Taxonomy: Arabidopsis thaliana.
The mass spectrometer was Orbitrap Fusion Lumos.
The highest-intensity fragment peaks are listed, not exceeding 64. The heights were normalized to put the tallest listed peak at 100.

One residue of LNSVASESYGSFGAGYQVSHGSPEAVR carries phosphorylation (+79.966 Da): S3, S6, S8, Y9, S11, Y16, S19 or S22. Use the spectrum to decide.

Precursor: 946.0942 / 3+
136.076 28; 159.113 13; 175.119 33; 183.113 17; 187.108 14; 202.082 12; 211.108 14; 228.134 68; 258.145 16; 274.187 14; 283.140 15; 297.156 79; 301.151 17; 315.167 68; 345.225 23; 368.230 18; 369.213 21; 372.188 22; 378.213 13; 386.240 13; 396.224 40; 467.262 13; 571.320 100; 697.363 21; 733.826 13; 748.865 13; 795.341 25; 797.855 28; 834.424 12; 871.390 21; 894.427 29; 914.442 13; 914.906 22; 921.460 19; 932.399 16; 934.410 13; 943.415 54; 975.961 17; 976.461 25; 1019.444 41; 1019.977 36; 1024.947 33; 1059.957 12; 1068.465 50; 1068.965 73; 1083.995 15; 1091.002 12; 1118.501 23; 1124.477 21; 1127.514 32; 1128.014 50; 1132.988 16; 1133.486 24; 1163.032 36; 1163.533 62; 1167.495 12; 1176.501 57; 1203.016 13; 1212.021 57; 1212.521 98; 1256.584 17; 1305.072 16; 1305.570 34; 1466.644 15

Site = S22; peptide = LNSVASESYGSFGAGYQVSHGS[+79.9663]PEAVR. y(7) at 795.341 and y(8) at 932.399 can be explained by S22 but not by S19. A fit to y(7) at 795.341, y(8) at 932.399 and y(10) at 1118.501 is obtained with S22 and not with Y16. The evidence from y(7) at 795.341, y(15)^2 at 797.855 and y(10) at 1118.501 fits S22 and not S11.

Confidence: 99%
Peak assignments: 175.12 y(1); 274.19 y(2); 345.23 y(3); 571.32 y(5); 795.34 y(7); 932.40 y(8); 1118.50 y(10); 1466.64 y(13); 733.83 y(13)^2; 797.86 y(15)^2; 871.39 y(16)^2; 914.91 y(17)^2; 943.42 y(18)^2; 1024.95 y(19)^2; 1068.47 y(20)^2; 1132.99 y(21)^2; 1176.50 y(22)^2; 1212.02 y(23)^2; 1305.07 y(25)^2; 228.13 b(2); 315.17 b(3); 1133.49 b(22)^2; 697.36 y(7)-H3PO4; 834.42 y(8)-H3PO4; 921.46 y(9)-H3PO4; 748.87 y(15)-H3PO4^2; 894.43 y(18)-H3PO4^2; 975.96 y(19)-H3PO4^2; 1059.96 y(20)-NH3^2; 1084.00 y(21)-H3PO4^2; 1127.51 y(22)-H3PO4^2; 1167.50 y(22)-H2O^2; 1163.03 y(23)-H3PO4^2; 1203.02 y(23)-H2O^2; 211.11 b(2)-NH3; 297.16 b(3)-H2O; 396.22 b(4)-H2O; 467.26 b(5)-H2O; 934.41 b(9)-NH3; 1124.48 b(22)-H2O^2; 159.11 int(SV-CO); 187.11 int(SV); 202.08 int(NS); 258.15 int(SVA); 283.14 int(NSV-H2O); 301.15 int(NSV); 372.19 int(NSVA); 136.08 immonium Y; 976.46 y(19)-H3PO4^2+i; 1068.97 y(20)^2+i; 1128.01 y(22)-H3PO4^2+i; 1163.53 y(23)-H3PO4^2+i; 1212.52 y(23)^2+i; 1305.57 y(25)^2+i